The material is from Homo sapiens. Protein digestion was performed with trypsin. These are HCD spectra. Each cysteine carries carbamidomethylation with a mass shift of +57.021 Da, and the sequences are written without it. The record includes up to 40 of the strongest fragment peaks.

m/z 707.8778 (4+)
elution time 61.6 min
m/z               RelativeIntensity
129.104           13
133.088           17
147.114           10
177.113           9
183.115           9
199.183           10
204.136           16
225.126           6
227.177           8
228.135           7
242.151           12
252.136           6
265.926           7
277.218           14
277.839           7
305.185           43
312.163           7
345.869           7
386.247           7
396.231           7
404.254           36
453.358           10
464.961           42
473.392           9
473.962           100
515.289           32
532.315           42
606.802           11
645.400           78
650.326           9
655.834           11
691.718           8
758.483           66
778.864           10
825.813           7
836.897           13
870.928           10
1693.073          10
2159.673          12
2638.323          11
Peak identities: 129.10 y1-H2O | 147.11 y1 | 183.12 b2-H2O | 199.18 LL-CO internal | 204.14 y2 | 227.18 LL internal | 228.14 NL internal | 242.15 LQ internal | 305.19 y3 | 386.25 y4-H2O | 396.23 PGLQ internal | 404.25 y4 | 515.29 y5-NH3 | 532.32 y5 | 645.40 y6 | 758.48 y7
Best hit: ISSPGLQLWTHYDVMDNLLIQVTGK (0.90)
Elemental formula: C128H202N32O38S; Calculated mass: 2827.4579 Da; From protein: tRNA wybutosine-synthesizing protein 5 (TYW5, A2RUC4); Precursor neutral mass: 2827.482 Da; Stretches of unproven order: I1-L18